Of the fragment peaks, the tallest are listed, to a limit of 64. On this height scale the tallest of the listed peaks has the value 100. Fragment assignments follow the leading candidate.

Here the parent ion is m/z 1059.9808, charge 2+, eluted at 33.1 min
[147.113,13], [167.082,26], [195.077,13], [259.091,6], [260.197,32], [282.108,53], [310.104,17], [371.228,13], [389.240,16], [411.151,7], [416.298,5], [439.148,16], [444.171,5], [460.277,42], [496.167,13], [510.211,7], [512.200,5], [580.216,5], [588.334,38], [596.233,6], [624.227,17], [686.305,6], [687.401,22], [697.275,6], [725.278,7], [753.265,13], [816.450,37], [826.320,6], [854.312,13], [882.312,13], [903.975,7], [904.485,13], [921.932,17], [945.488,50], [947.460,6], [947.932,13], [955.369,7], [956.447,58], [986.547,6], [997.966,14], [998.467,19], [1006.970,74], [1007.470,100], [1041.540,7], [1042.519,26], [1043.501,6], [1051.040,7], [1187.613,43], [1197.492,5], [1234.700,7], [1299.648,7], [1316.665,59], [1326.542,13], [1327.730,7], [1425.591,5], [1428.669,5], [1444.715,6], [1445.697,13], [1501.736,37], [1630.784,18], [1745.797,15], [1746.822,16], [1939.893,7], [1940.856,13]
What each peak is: y1 +K = 147.113; y2 +L = 260.197; y3 +E = 389.240; y4 +A = 460.277; y5 +Q = 588.334; y6 +V = 687.401; y7 +E = 816.450; y8 +E = 945.488; y10 +EL = 1187.613; y11 +E = 1316.665; y12 +Q = 1444.715; y13 +G = 1501.736; y14 +E = 1630.784; y15 +D = 1745.797; y16 2+ +P = 921.932; y3-H2O = 371.228; y9-NH3 = 1041.540; y11-NH3 = 1299.648; y17-H2O 2+ = 956.447; EE internal = 259.091; EGQE internal = 444.171
Sequence: (ac)-M(ox)SPDEGQEELEEVQAELK (prob. 0.90)
Formula: C87H139N21O38S
Calculated monoisotopic mass: 2117.9311 Da
Intensity explained: 46%
Backbone bonds with an ion: 15 of 17
Stretches of unproven order: M1-S2, E9-L10

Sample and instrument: Organism: Homo sapiens. Fragmented by HCD.